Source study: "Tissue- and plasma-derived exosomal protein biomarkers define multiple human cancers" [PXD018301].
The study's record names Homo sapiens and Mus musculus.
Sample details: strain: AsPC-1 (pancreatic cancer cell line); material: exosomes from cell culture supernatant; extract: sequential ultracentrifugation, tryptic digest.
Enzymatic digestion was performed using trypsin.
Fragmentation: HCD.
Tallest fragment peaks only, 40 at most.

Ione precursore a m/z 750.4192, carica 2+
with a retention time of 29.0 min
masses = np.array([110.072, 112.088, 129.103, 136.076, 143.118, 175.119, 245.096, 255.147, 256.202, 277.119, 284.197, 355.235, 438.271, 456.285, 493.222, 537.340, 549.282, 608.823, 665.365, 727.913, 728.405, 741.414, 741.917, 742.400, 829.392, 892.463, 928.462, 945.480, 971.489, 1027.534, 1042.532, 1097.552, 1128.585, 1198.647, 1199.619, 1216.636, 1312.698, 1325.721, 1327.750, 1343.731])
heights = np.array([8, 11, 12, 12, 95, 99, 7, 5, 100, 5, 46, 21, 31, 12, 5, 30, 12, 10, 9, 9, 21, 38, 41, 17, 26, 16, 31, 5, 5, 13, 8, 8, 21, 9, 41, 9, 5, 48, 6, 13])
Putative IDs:
- [Carbamidomethyl]-LLATVVSGQRQDR (prob. 0.90)
Molecular formula: C62H110N22O21 | Theoretical neutral mass: 1498.8216 Da | Backbone bonds with an ion: 6 of 12 | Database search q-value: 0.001 | Precursor neutral mass: 1498.824 Da | Residues whose order the peaks leave open: V6-D12
Identified fragments: 256.202 is a2; 175.119 is y1; 143.118 is a1; 1325.721 is b12; 284.197 is b2; 741.917 is parent-18(2+) iso1; 1199.619 is y11-17; 741.414 is parent-18(2+); 928.462 is y8-17; 438.271 is b4-18; 537.340 is b5-18; 829.392 is y7-17; 1128.585 is y10-17; 355.235 is b3; 1027.534 is y9-17; 456.285 is b4; 112.088 is imm(R-17); 608.823 is y11(2+); 665.365 is y12(2+); 1216.636 is y11; 945.480 is y8; 1312.698 is y12-17